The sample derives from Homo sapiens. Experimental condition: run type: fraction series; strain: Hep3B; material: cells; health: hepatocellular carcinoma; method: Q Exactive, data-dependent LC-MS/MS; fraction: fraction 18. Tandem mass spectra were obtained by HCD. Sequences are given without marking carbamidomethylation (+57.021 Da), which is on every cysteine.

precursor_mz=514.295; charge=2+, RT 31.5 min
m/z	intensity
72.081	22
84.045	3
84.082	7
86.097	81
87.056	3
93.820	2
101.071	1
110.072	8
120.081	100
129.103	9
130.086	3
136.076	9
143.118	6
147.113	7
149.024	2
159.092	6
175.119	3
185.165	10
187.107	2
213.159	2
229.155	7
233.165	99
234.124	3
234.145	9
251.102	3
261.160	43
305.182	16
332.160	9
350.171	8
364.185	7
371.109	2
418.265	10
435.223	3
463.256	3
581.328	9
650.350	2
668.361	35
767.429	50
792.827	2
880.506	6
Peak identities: 72.08 -> imm V | 84.08 -> imm K-NH3 | 86.10 -> imm L/I | 120.08 -> imm F | 129.10 -> y1-H2O | 130.09 -> y1-NH3 | 136.08 -> imm Y | 147.11 -> y1 | 185.17 -> int. LV-CO | 187.11 -> int. VS | 213.16 -> int. LV | 233.17 -> a2 | 234.15 -> y2 | 251.10 -> int. SY | 261.16 -> b2 | 305.18 -> y3 | 332.16 -> int. VSY-H2O | 350.17 -> int. VSY | 364.19 -> int. SYI | 418.27 -> y4 | 435.22 -> int. SYIA | 463.26 -> int. LVSY | 581.33 -> y5 | 650.35 -> y6-H2O | 668.36 -> y6 | 767.43 -> y7 | 880.51 -> y8
Potential peptides:
* FLVSYIASK, 99%
Modifications: none; Theoretical neutral mass: 1026.5750 Da; Share of listed intensity explained: 92%; Protein match: Glutamine--tRNA ligase (QARS1, P47897); Residues: 71-79; Taxon: Homo sapiens; Precursor neutral mass: 1026.575 Da; Stretches of unproven order: none